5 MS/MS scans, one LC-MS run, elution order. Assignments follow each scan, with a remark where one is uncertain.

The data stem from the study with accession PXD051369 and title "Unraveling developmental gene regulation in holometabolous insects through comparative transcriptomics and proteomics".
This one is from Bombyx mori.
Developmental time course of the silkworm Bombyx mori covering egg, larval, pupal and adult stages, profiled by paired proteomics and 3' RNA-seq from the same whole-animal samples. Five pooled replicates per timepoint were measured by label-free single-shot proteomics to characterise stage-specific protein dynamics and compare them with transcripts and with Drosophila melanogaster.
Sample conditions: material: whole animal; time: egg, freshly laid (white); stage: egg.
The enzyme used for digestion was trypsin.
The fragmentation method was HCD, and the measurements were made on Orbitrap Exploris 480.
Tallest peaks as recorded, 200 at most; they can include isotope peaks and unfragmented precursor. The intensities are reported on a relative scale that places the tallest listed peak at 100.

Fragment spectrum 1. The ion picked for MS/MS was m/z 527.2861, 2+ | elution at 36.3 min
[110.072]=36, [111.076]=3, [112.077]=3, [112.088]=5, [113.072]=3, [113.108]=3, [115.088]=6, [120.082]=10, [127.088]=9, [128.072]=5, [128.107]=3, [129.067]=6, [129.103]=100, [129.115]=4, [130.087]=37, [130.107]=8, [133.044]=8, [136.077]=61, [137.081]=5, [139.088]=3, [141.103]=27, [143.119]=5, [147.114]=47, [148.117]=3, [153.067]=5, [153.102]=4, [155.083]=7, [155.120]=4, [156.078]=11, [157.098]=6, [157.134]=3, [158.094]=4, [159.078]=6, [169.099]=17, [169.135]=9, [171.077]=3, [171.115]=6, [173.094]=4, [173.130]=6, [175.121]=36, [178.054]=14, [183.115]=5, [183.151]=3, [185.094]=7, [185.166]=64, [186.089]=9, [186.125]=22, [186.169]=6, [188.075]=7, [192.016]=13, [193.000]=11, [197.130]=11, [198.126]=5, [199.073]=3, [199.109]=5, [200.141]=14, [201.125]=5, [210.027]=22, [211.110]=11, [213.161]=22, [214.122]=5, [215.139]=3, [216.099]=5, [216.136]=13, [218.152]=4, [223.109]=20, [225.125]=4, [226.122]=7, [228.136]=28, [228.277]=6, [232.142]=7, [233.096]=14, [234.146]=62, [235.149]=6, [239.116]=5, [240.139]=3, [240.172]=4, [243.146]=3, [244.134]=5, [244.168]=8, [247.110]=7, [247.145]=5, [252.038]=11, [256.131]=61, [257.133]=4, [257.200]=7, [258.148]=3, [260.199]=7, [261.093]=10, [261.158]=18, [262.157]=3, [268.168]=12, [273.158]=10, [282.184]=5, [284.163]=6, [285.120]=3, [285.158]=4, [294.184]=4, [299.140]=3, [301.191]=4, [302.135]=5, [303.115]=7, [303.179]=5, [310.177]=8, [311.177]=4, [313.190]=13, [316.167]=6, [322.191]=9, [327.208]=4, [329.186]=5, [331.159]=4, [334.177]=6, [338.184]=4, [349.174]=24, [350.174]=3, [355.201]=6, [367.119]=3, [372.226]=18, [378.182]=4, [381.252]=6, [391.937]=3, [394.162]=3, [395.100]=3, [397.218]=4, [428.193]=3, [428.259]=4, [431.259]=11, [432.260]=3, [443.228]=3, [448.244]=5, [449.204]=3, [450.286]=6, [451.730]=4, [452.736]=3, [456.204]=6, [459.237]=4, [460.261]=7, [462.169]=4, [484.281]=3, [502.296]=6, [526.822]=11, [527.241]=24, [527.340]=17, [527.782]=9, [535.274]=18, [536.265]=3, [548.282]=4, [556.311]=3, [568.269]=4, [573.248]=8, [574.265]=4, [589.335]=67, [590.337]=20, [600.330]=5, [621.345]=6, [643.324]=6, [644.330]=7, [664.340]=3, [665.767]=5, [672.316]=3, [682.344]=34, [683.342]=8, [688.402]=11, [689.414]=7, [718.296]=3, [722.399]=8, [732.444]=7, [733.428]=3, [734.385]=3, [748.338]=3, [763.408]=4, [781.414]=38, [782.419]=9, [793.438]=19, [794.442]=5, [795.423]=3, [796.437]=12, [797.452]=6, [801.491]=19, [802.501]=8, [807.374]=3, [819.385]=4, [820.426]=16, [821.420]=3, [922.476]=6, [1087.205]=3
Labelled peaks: y(1) 147.114; y(2) 234.146; y(3) 349.174; y(4) 448.244; y(5) 535.274; y(6) 682.344; y(7) 781.414; b(2) 273.158; b(3) 372.226; b(7) 820.426; y(1)-H2O 129.103; y(1)-NH3 130.087; y(2)-H2O 216.136; y(6)-H2O 664.340; y(7)-H2O 763.408; b(2)-NH3 256.131; b(3)-NH3 355.201; int(SVD) 302.135; int(VFS-H2O) 316.167; int(VFS) 334.177; int(FSVD) 449.204; F immonium 120.082; y(1)-H2O isotope 130.107; y(1) isotope 148.117; y(2) isotope 235.149; b(2)-NH3 isotope 257.133; y(3) isotope 350.174; y(6) isotope 683.342; y(7) isotope 782.419
Assignment: SK[+57.0215]VFSVDSK, probability 0.45; [+57.0215]-SKVFSVDSK, probability 0.30; none of these, probability 0.25
Measured neutral mass: 1052.558 Da

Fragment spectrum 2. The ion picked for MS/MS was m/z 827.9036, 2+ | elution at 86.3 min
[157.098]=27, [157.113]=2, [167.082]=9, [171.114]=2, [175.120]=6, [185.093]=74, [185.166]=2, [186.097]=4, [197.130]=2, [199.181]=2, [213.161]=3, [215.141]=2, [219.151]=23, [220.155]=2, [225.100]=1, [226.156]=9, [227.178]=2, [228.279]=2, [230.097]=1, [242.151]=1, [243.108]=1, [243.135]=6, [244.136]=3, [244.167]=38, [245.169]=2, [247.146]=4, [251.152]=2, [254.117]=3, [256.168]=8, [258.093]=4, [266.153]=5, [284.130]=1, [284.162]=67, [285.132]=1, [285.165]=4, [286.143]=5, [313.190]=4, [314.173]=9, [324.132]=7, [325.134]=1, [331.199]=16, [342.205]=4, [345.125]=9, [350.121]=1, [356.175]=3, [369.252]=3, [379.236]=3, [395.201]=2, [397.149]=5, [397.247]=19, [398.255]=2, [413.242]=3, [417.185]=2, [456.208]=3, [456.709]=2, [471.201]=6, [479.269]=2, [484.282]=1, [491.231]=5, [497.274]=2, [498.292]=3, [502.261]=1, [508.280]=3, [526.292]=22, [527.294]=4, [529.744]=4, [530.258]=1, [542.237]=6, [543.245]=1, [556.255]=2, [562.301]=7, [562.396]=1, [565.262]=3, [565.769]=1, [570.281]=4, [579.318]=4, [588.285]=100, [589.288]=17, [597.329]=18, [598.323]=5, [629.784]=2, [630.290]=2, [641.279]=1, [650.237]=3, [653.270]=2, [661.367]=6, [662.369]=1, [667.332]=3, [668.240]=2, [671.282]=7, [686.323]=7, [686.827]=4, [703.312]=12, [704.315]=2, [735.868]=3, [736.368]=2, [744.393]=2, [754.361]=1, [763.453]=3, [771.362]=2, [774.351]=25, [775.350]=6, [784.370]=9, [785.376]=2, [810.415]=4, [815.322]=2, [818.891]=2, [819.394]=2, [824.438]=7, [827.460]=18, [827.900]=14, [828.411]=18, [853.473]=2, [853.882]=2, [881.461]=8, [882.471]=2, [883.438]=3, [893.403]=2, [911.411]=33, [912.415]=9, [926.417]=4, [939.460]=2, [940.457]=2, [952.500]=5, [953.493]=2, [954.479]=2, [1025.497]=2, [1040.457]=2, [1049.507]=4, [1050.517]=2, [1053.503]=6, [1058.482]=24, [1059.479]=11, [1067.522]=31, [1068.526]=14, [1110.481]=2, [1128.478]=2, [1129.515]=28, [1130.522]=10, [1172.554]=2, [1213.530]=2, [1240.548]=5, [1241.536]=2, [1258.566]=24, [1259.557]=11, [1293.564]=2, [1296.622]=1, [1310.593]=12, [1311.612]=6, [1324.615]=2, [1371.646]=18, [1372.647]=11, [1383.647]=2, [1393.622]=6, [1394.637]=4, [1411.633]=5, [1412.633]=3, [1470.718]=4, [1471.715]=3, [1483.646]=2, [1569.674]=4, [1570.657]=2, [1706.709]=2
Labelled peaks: y(2) 244.167; y(3) 331.199; y(4) 491.231; y(5) 588.285; y(6) 703.312; y(7) 774.351; y(8) 911.411; y(8)++ 456.208; y(9) 1058.482; y(9)++ 529.744; y(10) 1129.515; y(10)++ 565.262; y(11) 1258.566; y(11)++ 629.784; y(12) 1371.646; y(12)++ 686.323; y(13) 1470.718; y(13)++ 735.868; b(2) 185.093; b(3) 284.162; b(4) 397.247; b(5) 526.292; b(6) 597.329; b(7) 744.393; b(8) 881.461; b(9) 952.500; b(10) 1067.522; b(12) 1324.615; b(13) 1411.633; y(2)-H2O 226.156; y(3)-H2O 313.190; y(3)-NH3 314.173; y(8)-H2O 893.403; y(10)-H2O++ 556.255; y(11)-H2O 1240.548; b(2)-H2O 167.082; b(3)-H2O 266.153; b(4)-H2O 379.236; b(5)-H2O 508.280; b(6)-H2O 579.318; b(10)-H2O 1049.507; b(13)-H2O 1393.622; a(2) 157.098; a(3) 256.168; a(4) 369.252; a(5) 498.292; a(13) 1383.647; prec-H2O++ 818.891; prec++ 827.900; int(AV) 171.114; int(VL-CO) 185.166; int(VL) 213.161; int(LE-CO) 215.141; int(PC[+57.0215]-CO) 230.097; int(LE) 243.135; int(PC[+57.0215]) 258.093; int(HAD) 324.132; int(VLE) 342.205; int(PC[+57.0215]S) 345.125; int(AFH) 356.175; int(AVLE) 413.242; int(FHAD) 471.201; b(2) isotope 186.097; y(2) isotope 245.169; b(3) isotope 285.165; int(HAD) isotope 325.134; b(4) isotope 398.255; y(8)++ isotope 456.709; b(5) isotope 527.294; y(5) isotope 589.288; y(11)++ isotope 630.290; y(12)++ isotope 686.827; y(6) isotope 704.315; y(13)++ isotope 736.368; y(7) isotope 775.350; prec-H2O++ isotope 819.394; b(8) isotope 882.471; y(8) isotope 912.415; b(10)-H2O isotope 1050.517; y(9) isotope 1059.479; b(10) isotope 1068.526; y(10) isotope 1130.522; y(12) isotope 1372.647; b(13)-H2O isotope 1394.637; b(13) isotope 1412.633; y(13) isotope 1471.715
Assignment: [+42.0106]-AAVLEAFHADPC[+57.0215]SPK, probability 0.75; none of these, probability 0.25
Measured neutral mass: 1653.793 Da

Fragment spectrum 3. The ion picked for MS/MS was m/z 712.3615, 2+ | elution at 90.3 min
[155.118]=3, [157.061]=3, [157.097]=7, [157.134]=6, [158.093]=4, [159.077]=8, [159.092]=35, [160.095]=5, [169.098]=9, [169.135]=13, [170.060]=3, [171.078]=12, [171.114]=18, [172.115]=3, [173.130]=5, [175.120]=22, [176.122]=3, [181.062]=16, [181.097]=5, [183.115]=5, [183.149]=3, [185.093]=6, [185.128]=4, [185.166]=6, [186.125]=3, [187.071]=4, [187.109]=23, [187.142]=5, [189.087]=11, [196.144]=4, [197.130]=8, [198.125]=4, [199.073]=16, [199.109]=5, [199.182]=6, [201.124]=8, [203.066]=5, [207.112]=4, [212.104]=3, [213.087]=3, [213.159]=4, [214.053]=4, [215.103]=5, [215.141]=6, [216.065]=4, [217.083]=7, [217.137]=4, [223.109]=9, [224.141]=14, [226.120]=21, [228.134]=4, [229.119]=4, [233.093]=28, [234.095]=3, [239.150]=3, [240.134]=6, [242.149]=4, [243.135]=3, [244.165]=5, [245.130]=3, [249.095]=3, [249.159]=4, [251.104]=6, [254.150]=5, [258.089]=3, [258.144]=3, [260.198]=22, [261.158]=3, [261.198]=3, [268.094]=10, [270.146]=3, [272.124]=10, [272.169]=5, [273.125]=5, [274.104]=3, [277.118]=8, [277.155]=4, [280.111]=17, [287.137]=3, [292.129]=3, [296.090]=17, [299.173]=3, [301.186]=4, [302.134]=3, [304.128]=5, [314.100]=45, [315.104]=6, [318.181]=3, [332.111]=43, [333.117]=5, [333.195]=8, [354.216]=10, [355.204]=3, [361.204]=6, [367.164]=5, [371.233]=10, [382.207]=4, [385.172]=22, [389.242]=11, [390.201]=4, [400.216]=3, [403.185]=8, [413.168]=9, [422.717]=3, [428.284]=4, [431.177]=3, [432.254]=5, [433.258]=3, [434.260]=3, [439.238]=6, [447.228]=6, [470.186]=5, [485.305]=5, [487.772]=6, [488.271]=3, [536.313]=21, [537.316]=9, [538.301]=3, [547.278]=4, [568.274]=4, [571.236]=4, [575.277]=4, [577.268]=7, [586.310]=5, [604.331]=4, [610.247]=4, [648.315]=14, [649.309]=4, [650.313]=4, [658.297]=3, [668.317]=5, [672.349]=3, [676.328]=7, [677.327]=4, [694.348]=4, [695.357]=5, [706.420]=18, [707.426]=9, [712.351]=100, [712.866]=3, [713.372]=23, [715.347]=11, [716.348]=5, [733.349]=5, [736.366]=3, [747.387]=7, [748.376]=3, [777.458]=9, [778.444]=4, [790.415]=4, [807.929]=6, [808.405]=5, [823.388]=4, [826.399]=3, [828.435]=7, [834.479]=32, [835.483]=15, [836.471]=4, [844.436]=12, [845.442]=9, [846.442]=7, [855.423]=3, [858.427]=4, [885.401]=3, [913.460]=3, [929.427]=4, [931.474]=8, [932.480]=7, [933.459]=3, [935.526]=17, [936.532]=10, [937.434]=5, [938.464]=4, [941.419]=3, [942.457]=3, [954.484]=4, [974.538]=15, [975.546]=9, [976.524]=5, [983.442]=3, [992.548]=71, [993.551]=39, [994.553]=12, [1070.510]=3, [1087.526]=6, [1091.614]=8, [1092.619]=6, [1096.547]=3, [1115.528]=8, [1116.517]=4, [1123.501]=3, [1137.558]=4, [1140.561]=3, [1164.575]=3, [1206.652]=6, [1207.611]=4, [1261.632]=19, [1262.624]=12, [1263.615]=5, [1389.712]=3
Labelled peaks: y(2) 260.198; y(3) 389.242; y(4) 536.313; y(6) 706.420; y(7) 777.458; y(8) 834.479; y(9) 935.526; y(10) 992.548; y(11) 1091.614; y(12) 1206.652; b(2) 217.083; b(3) 332.111; b(4) 431.177; y(3)-H2O 371.233; y(10)-H2O 974.538; y(10)-H2O++ 487.772; b(2)-H2O 199.073; b(3)-H2O 314.100; b(4)-H2O 413.168; b(5)-H2O 470.186; b(6)-H2O 571.236; a(2) 189.087; a(4) 403.185; int(VGT-H2O) 240.134; int(VGT) 258.144; int(DVG) 272.124; int(GTGA) 287.137; int(GAGL) 299.173; int(GLF) 318.181; int(GLFE) 447.228; b(3)-H2O isotope 315.104; b(3) isotope 333.117; y(10)-H2O++ isotope 488.271; y(4) isotope 537.316; y(6) isotope 707.426; y(8) isotope 835.483; y(9) isotope 936.532; y(10)-H2O isotope 975.546; y(10) isotope 993.551; y(10) 2nd isotope 994.553; y(11) isotope 1092.619
Assignment: ESDVGTGAGLFEIK with an M+1 precursor, probability 0.99
Modifications: none | Explained intensity: 34% | Measured neutral mass: 1422.708 Da (M+1 peak) | Residues the ladder does not order: E1-S2, G9-L10, I13-K14

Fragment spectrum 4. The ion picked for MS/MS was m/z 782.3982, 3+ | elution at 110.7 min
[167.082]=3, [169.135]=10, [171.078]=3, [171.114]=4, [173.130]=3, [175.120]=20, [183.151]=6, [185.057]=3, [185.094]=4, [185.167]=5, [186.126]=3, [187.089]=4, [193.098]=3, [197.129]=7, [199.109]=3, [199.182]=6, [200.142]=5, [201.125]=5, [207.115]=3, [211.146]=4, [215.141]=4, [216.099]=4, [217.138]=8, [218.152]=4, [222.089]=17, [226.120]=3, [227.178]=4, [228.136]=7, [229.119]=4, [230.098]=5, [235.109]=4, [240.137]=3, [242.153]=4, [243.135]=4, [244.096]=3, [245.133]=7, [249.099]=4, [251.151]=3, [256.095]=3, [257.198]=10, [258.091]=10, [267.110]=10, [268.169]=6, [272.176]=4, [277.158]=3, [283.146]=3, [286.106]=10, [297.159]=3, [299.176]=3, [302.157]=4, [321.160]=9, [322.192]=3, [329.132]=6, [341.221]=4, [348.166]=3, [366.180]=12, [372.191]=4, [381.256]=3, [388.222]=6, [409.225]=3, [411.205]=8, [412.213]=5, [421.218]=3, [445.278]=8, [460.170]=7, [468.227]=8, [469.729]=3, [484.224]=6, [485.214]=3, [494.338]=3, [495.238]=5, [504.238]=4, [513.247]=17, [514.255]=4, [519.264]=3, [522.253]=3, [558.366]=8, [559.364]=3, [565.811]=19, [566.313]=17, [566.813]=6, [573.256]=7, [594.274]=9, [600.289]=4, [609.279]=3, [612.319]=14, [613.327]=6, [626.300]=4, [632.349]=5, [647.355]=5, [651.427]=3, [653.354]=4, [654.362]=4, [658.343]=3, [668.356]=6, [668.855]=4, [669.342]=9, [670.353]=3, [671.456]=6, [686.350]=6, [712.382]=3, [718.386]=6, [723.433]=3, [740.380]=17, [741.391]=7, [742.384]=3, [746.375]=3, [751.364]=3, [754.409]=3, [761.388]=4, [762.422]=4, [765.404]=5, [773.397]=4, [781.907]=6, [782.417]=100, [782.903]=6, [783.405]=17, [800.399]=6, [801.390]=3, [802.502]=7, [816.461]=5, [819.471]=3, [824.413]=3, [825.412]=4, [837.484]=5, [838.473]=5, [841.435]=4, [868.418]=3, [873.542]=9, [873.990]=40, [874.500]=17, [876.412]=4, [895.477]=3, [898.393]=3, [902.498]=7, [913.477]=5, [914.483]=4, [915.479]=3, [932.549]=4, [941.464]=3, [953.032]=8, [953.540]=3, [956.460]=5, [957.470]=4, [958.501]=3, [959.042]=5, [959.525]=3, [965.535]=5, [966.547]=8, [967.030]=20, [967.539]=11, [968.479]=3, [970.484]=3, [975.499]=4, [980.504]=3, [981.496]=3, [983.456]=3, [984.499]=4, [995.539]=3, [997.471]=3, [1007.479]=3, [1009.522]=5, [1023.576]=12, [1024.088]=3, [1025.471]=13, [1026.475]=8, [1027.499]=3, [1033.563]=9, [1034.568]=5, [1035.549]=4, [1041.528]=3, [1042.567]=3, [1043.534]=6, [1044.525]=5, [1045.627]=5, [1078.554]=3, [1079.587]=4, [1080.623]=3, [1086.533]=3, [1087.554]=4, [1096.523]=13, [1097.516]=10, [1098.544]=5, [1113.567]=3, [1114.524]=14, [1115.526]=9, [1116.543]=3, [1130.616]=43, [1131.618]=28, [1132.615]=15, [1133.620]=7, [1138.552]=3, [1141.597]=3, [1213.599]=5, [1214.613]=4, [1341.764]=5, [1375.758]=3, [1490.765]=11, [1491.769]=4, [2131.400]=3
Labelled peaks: y(2) 218.152; y(4) 445.278; y(5) 558.366; y(6) 671.456; y(7) 802.502; y(8) 873.542; y(9) 1033.563; y(10) 1130.616; y(10)++ 565.811; b(2) 267.110; b(3) 366.180; b(4) 513.247; b(5) 612.319; b(6) 669.342; b(7) 740.380; b(8) 841.435; b(8)++ 421.218; b(9) 956.460; b(10)++ 522.253; b(11) 1114.524; b(12) 1213.599; y(2)-H2O 200.142; y(2)-NH3 201.125; y(19)-H2O++ 980.504; b(2)-H2O 249.099; b(3)-H2O 348.166; b(4)-H2O 495.238; b(9)-H2O++ 469.729; b(10)-H2O 1025.471; b(11)-H2O 1096.523; a(7) 712.382; a(11) 1086.533; int(VGA) 228.136; int(AVP) 268.169; int(NLA) 299.176; int(PC[+57.0215]A) 329.132; int(LLN) 341.221; int(PC[+57.0215]AM) 460.170; int(PC[+57.0215]AML) 573.256; b(4) isotope 514.255; y(10)++ isotope 566.313; y(10)++ 2nd isotope 566.813; b(5) isotope 613.327; b(9) isotope 957.470; b(10)-H2O isotope 1026.475; y(9) isotope 1034.568; b(11) isotope 1115.526; y(10) isotope 1131.618; y(10) 2nd isotope 1132.615; y(10) 3rd isotope 1133.620
Assignment: EHVFVGATDSAVPC[+57.0215]AMLLNLAK with an M+2 precursor, probability 0.90
Modifications: carbamidomethylation on C14 | Explained intensity: 33% | Measured neutral mass: 2344.173 Da (M+2 peak) | Residues the ladder does not order: E1-H2, N19-L20, A21-K22

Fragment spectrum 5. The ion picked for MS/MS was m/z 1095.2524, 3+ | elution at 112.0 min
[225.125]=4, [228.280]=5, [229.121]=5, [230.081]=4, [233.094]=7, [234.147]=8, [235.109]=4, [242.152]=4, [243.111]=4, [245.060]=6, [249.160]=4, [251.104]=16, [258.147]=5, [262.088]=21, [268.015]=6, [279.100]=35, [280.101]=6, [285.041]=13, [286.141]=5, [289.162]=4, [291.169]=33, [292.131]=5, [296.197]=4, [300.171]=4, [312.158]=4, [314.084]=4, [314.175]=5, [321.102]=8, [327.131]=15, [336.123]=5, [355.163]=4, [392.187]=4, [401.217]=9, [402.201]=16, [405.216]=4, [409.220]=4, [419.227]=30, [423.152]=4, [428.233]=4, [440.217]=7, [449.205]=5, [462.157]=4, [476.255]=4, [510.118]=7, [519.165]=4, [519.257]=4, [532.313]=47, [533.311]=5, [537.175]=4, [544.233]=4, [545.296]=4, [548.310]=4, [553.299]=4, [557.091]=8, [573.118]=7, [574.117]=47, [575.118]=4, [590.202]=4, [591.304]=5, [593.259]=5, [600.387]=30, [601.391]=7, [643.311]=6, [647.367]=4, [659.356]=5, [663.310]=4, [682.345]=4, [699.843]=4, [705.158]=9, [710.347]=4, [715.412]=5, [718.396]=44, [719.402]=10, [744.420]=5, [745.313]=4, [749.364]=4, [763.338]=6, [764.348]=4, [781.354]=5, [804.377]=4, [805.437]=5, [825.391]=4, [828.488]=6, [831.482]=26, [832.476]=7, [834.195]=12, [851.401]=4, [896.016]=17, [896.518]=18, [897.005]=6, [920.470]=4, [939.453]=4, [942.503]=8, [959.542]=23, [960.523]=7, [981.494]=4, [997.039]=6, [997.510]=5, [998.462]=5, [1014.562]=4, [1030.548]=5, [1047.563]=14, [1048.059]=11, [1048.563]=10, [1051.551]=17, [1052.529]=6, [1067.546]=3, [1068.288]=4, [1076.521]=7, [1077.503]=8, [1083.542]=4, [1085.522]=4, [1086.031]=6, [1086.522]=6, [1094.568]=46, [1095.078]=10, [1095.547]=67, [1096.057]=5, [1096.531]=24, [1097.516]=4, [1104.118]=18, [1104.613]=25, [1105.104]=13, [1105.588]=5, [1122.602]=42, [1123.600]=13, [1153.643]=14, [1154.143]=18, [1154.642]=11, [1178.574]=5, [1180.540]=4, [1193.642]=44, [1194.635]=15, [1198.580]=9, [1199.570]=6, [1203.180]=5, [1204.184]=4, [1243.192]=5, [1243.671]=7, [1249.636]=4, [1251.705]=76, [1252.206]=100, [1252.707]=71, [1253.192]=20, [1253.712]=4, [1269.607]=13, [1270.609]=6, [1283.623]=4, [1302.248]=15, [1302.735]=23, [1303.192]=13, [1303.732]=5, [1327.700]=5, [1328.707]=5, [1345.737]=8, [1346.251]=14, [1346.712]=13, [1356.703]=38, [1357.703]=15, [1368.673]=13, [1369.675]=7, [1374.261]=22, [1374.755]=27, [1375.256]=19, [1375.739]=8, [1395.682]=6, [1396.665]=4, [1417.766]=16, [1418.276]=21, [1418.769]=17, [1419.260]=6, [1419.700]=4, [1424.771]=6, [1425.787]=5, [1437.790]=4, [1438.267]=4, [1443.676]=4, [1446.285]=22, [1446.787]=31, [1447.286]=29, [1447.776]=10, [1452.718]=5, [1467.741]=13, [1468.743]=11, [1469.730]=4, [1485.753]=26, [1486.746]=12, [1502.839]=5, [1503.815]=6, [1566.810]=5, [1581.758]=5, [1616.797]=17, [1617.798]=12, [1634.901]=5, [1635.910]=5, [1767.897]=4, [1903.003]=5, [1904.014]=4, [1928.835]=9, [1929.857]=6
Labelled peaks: y(5) 600.387; y(6) 715.412; y(7) 828.488; y(8) 1014.562; y(11) 1327.700; y(12) 1424.771; y(14) 1634.901; y(15)++ 896.016; y(17)++ 997.039; y(18)++ 1047.563; y(19)++ 1104.118; y(20)++ 1153.643; y(21)++ 1203.180; y(22)++ 1251.705; y(23)++ 1302.248; y(24)++ 1345.737; y(25)++ 1374.261; y(26)++ 1417.766; y(27)++ 1446.285; y(28)++ 1502.839; b(2) 279.100; b(3) 392.187; b(4) 449.205; b(6) 593.259; b(8) 781.354; b(11) 1076.521; y(22)-NH3++ 1243.192; y(27)-NH3++ 1437.790; b(8)-H2O 763.338; a(2) 251.104; int(LGS) 258.147; int(DLG) 286.141; int(PVV) 296.197; int(QWI) 428.233; b(2) isotope 280.101; y(5) isotope 601.391; b(8)-H2O isotope 764.348; y(15)++ isotope 896.518; y(18)++ isotope 1048.059; y(18)++ 2nd isotope 1048.563; y(19)++ isotope 1104.613; y(20)++ isotope 1154.143; y(20)++ 2nd isotope 1154.642; y(22)++ isotope 1252.206; y(22)++ 2nd isotope 1252.707; y(11) isotope 1328.707; y(25)++ isotope 1374.755; y(25)++ 2nd isotope 1375.256; y(26)++ isotope 1418.276; y(26)++ 2nd isotope 1418.769; y(26)++ 3rd isotope 1419.260; y(27)++ isotope 1446.787; y(27)++ 2nd isotope 1447.286; y(27)++ 3rd isotope 1447.776; y(14) isotope 1635.910
Assignment: YDLGSGSTPVVLTSDRPLPANQWIDIQIAR with an M+1 precursor, probability 0.99
Modifications: none | Explained intensity: 38% | Measured neutral mass: 3282.735 Da (M+1 peak) | Residues the ladder does not order: Y1-D2, S14-D15, P17-L18, A20-Q22, I26-R30